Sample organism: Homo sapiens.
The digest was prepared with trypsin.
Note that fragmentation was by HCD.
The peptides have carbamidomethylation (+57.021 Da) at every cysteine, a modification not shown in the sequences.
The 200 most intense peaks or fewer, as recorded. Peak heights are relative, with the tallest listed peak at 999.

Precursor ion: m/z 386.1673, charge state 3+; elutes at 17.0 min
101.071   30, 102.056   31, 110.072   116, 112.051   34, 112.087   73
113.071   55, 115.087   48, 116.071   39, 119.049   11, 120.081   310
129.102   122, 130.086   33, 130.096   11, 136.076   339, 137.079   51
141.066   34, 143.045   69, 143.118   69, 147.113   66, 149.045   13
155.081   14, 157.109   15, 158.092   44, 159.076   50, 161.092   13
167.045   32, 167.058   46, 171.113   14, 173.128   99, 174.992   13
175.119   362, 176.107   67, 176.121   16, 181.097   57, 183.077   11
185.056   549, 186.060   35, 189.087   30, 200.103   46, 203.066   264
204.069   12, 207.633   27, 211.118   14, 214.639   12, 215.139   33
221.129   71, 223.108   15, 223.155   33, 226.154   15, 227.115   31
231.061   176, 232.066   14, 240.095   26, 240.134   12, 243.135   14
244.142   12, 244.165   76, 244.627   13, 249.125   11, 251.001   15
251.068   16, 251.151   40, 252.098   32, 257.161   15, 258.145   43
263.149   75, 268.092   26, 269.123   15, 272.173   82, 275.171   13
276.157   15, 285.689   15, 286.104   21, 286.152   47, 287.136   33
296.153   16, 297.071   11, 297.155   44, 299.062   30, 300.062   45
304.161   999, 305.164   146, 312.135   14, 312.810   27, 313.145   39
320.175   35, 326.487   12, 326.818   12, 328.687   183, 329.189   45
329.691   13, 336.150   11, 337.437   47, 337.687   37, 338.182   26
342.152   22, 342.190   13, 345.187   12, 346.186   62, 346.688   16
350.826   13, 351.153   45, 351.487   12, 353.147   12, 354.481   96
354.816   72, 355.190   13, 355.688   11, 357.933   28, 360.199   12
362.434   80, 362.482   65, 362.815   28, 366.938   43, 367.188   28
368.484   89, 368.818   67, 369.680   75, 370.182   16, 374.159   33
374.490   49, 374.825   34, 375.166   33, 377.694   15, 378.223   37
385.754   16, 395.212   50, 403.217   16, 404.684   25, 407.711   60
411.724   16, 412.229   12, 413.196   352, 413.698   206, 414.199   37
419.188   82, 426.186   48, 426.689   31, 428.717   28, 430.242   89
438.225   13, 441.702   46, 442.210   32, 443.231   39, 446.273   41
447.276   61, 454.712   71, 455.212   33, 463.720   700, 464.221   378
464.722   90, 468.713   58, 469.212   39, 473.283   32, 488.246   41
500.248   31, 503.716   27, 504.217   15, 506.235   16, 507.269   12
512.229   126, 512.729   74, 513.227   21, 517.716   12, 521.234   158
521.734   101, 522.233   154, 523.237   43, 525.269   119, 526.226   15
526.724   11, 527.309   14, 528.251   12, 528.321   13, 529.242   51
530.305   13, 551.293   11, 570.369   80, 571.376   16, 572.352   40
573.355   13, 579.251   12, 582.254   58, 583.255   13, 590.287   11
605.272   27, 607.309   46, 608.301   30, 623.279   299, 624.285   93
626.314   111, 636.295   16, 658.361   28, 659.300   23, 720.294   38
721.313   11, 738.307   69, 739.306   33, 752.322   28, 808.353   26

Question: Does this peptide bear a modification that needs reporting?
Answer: Negative.

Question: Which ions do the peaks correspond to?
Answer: {"175.119": "y_1 +R", "304.161": "y_2 +E", "419.188": "y_3 +D", "582.254": "y_4 +Y", "369.680": "y_5^2 +R", "413.196": "y_6^2 +S", "463.720": "y_7^2 +T", "521.234": "y_8^2 +D", "231.061": "b_2 +DD", "738.307": "b_6", "157.109": "y_1-H2O", "158.092": "y_1-NH3", "286.152": "y_2-H2O", "287.136": "y_2-NH3", "808.353": "y_6-NH3", "404.684": "y_6-NH3^2", "454.712": "y_7-H2O^2", "512.229": "y_8-H2O^2", "720.294": "b_6-H2O", "203.066": "a_2", "161.092": "int TS-CO", "189.087": "int TS", "244.142": "int SR", "345.187": "int TSR", "522.233": "int SRYD", "102.056": "imm(E)", "112.087": "imm(R-NH3)", "136.076": "imm(Y)", "137.079": "imm(Y) 13C", "176.121": "y_1 13C", "204.069": "a_2 13C", "232.066": "b_2 13C", "305.164": "y_2 13C", "370.182": "y_5^2 13C", "413.698": "y_6^2 13C", "414.199": "y_6^2 13C2", "455.212": "y_7-H2O^2 13C", "464.221": "y_7^2 13C", "464.722": "y_7^2 13C2", "512.729": "y_8-H2O^2 13C", "513.227": "y_8-H2O^2 13C2", "521.734": "y_8^2 13C", "523.237": "int SRYD 13C", "583.255": "y_4 13C", "739.306": "b_6 13C"}

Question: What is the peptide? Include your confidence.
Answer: {"DDTSRYDER": 0.99}

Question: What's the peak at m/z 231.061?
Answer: The peak at m/z 231.061 comes from b_2, that is, the first 2 residues (DD), charge 1+.

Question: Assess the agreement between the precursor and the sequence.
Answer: Calc. m/z 386.1670, error +0.7 ppm.